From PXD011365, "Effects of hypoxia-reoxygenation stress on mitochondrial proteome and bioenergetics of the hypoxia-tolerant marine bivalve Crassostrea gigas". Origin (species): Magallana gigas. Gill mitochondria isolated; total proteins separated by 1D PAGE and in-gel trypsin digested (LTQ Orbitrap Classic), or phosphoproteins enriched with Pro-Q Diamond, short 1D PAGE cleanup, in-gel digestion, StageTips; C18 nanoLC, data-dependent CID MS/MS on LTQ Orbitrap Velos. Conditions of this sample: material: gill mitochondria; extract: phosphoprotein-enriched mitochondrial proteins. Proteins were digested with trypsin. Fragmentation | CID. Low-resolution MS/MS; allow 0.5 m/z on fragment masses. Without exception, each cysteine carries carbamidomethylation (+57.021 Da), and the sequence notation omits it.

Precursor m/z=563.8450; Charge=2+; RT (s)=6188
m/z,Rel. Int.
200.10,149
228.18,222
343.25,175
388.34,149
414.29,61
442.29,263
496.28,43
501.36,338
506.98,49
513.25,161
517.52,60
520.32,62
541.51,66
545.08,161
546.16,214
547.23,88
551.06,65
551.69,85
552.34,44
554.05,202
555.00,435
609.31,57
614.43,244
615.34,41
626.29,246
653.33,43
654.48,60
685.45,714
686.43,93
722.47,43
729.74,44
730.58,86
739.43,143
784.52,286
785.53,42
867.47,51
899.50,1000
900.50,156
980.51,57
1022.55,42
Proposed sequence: NLDVAIIQLK (very strong)
Molecular formula: C51H91N13O15
Calculated mass: 1125.6758 Da
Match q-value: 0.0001
Observed mass: 1125.675 Da
Fragment assignments:
a(2) 200.10
b(2) 228.18
b(3) or y(6) 2+ 343.25
y(3) 388.34
a(4) 414.29
b(4) 442.29
b(5)-NH3 496.28
y(4) 501.36
y(9) 2+ 506.98
b(5) 513.25
precursor-H2O 2+ 555.00
b(6)-NH3 609.31
y(5) 614.43
y(5) 13C 615.34
b(6) 626.29
y(6) 685.45
y(6) 13C 686.43
b(7)-NH3 722.47
b(7) 739.43
y(7) 784.52
y(7) 13C 785.53
b(8) 867.47
y(8) 899.50
y(8) 13C 900.50
b(9) 980.51